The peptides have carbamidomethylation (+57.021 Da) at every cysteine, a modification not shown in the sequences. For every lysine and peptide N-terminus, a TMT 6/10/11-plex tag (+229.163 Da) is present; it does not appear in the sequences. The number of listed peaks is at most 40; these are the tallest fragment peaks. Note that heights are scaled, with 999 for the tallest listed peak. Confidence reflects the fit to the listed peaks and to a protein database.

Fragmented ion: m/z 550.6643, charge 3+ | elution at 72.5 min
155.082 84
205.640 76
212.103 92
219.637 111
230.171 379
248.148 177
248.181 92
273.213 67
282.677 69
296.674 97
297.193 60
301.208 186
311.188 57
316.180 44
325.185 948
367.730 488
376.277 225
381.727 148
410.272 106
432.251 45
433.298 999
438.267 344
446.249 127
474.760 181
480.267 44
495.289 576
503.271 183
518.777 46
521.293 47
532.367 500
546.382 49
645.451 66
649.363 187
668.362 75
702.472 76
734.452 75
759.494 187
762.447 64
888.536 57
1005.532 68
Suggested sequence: AHGPGLEGGLVGK
Assignment confidence: 99%
Modified residues: only the fixed ones; Elemental formula: C68[13C]8H126N18[15N]2O20; Monoisotopic mass: 1648.9666 Da; Mass error: +2.7 ppm; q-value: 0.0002; From protein: Filamin-B (Flnb, Q80X90); Protein's organism: Mus musculus; Precursor neutral mass: 1648.971 Da
Peak labels:
155.082 84 internal-GP
205.640 76 unknown
212.103 92 internal-GPG
219.637 111 b2^2
230.171 379 cleaved tag
248.148 177 b3^2
248.181 92 unknown
273.213 67 a1
282.677 69 unknown
296.674 97 b4^2
297.193 60 unknown
301.208 186 b1
311.188 57 unknown
316.180 44 b5-18^2
325.185 948 b5^2
367.730 488 unknown
376.277 225 y1
381.727 148 b6^2
410.272 106 a2
432.251 45 unknown
433.298 999 y2
438.267 344 b2
446.249 127 b7^2
474.760 181 b8^2
480.267 44 unknown
495.289 576 b3
503.271 183 b9^2
518.777 46 unknown
521.293 47 unknown
532.367 500 y3
546.382 49 unknown
645.451 66 y4
649.363 187 b5
668.362 75 unknown
702.472 76 y5
734.452 75 a6
759.494 187 y6
762.447 64 b6
888.536 57 y7
1005.532 68 b9

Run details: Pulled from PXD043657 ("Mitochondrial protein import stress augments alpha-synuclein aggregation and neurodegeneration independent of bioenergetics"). The origin of the sample is Mus musculus. Proteolytic enzyme: trypsin. Acquisition was done on Orbitrap Fusion Lumos.